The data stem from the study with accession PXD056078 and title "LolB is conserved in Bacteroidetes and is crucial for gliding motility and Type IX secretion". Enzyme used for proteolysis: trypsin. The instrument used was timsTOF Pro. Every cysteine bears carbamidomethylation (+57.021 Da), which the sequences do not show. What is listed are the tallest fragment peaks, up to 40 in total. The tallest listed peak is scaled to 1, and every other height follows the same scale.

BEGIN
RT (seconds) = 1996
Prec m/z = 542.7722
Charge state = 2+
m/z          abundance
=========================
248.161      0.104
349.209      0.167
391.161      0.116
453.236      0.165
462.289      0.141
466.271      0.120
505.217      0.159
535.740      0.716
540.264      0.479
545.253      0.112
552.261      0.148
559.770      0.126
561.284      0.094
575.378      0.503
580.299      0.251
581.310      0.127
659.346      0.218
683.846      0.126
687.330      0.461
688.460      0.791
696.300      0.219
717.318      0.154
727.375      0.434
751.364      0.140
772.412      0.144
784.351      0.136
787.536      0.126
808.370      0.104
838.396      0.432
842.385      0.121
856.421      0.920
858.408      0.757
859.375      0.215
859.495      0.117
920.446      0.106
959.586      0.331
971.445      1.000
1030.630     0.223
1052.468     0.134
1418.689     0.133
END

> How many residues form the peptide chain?
It has 9 residues.

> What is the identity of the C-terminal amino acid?
That is lysine (K).

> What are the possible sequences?
LDEFNFATK
Estimated probability: 99%

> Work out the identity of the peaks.
248.161	y2
466.271	y4
580.299	y5
727.375	y6
856.421	y7
971.445	y8
838.396	y7-H2O
391.161	int. EFN

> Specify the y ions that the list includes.
y2, y4, y5, y6, y7 and y8.

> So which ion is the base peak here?
At m/z 971.445 the ion is y8, which denotes the last 8 residues (DEFNFATK), charge 1+.

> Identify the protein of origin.
Uncharacterized membrane-anchored protein YjiN, DUF445 family (SAMN05444388_101142, A0A1M5FWI9), residues 109 to 117.

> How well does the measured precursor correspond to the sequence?
A theoretical m/z of 542.7691 puts the error at +5.7 ppm.